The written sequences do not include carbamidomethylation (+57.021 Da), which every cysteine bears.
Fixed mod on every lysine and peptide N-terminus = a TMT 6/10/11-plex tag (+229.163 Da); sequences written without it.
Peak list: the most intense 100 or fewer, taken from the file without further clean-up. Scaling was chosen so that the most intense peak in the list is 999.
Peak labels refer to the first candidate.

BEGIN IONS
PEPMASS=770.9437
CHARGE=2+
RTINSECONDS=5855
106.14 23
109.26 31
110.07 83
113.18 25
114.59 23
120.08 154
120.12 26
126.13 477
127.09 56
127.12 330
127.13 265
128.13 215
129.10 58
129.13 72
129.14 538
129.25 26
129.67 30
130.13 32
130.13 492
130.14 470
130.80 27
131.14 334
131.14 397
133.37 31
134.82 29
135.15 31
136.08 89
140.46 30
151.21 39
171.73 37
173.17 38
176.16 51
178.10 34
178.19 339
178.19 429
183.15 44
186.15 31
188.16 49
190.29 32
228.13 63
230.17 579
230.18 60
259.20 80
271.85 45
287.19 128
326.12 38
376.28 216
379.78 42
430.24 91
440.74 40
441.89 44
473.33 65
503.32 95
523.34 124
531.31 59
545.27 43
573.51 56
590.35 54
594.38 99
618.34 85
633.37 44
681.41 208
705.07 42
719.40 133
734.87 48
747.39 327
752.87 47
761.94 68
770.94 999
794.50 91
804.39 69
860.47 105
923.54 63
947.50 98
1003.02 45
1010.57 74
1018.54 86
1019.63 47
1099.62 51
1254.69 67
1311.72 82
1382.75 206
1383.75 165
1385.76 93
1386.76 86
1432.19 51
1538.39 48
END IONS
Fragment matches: imm F 120.08 | reporter ion 126.13 | reporter ion 127.12 | reporter ion 127.13 | reporter ion 128.13 | reporter ion 129.13 | reporter ion 129.14 | reporter ion 130.13 | reporter ion 130.13 | reporter ion 130.14 | reporter ion 131.14 | reporter ion 131.14 | tag ion 230.17 | a1 259.20 | b1 287.19 | y1 376.28 | a3 503.32 | y2 523.34 | b3 531.31 | a4 590.35 | y3 594.38 | b4 618.34 | y4 681.41 | a5 719.40 | b5 747.39 | precursor-H2O^2 761.94 | precursor^2 770.94 | y5 794.50 | b6 860.47 | y6 923.54 | b7 947.50 | y7 1010.57 | b8 1018.54 | y9 1254.69
Call: GPFSEISAFK
Probability: 0.99
Molecular formula: C67[13C]8H115N13[15N]2O19 | Theoretical neutral mass: 1539.8703 Da | Share of listed intensity explained: 69% | Bonds covered: 8 of 9 | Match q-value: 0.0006 | From protein: Host cell factor 1 (HCFC1, P51610) | Residues: 1875-1884 | Taxon: Homo sapiens | Observed mass: 1539.873 Da

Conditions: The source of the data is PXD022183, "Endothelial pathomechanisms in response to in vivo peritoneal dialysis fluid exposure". The sample was prepared from Homo sapiens. The digesting enzyme was trypsin. Fragment spectra were generated by HCD and measured on Q Exactive.